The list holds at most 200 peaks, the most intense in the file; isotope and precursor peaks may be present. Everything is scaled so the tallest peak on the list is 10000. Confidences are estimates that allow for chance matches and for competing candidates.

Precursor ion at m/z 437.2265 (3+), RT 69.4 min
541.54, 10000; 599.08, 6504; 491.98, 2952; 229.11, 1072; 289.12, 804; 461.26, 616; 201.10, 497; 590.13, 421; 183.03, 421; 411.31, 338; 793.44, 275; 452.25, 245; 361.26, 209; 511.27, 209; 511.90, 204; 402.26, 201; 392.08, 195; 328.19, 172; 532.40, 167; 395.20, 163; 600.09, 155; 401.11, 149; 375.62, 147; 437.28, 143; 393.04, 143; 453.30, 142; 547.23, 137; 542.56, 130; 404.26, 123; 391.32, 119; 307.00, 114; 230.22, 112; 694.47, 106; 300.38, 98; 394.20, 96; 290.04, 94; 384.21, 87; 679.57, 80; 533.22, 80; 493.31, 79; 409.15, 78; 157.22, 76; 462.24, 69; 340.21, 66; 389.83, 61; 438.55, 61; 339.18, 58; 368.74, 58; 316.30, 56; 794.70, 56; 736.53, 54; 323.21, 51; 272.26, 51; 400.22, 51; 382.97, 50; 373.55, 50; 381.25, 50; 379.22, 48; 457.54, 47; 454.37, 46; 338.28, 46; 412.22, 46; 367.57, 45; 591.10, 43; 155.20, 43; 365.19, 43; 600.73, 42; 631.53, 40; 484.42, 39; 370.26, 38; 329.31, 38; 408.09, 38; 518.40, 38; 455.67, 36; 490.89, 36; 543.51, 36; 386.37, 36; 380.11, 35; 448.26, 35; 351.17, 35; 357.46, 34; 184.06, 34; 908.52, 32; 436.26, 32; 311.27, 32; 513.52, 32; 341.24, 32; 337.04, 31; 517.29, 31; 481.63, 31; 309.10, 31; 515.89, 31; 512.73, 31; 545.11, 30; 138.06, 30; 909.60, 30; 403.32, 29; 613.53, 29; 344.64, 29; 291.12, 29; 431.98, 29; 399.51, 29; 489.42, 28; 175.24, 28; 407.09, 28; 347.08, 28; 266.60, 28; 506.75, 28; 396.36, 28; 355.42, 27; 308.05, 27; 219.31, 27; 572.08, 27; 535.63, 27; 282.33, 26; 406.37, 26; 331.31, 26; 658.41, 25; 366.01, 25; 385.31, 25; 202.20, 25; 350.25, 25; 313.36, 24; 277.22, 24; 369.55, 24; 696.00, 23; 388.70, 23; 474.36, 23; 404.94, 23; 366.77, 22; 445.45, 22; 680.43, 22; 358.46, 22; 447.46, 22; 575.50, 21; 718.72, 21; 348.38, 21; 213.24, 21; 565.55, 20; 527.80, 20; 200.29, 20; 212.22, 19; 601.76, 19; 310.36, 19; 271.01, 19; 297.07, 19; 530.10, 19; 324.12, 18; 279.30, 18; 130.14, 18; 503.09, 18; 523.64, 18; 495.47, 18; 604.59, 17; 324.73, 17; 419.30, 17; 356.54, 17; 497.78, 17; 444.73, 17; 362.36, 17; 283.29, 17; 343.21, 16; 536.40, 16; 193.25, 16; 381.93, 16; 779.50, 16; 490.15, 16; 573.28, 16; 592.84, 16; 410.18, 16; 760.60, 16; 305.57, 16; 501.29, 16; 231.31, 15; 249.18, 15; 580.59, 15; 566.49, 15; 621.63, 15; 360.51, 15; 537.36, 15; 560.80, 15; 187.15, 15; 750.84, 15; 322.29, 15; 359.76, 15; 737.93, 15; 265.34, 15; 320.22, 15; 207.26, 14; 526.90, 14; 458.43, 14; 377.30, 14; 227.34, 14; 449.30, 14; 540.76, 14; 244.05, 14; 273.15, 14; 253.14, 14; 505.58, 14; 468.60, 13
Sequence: IDVFRFAGDNR
Estimated confidence: secure, 99%
Modifications: none
Chemical formula: C58H88N18O17
Precursor error: +0.1 ppm
Intensity explained: 71%
Bonds covered: 5 of 10
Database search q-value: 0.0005
Species: Gallus gallus
Ions assigned:
a2	201.10
b2	229.11
y2	289.12
y9³⁺	361.26
y4	461.26
y4 13C	462.24
y8²⁺	491.98
b9²⁺	511.27
y9²⁺	541.54
y10²⁺	599.08

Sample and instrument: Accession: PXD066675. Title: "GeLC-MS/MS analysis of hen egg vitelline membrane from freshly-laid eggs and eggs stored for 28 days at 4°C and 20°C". This one is from Gallus gallus. Conditions of this sample: strain: Lohmann Tradition laying hens; material: egg vitelline membrane; time: 28 days storage; treatment: storage at 20 °C. The protease here was trypsin. Data acquired on LTQ Orbitrap Velos. Fragments were measured at unit resolution, so match them within 0.5 m/z.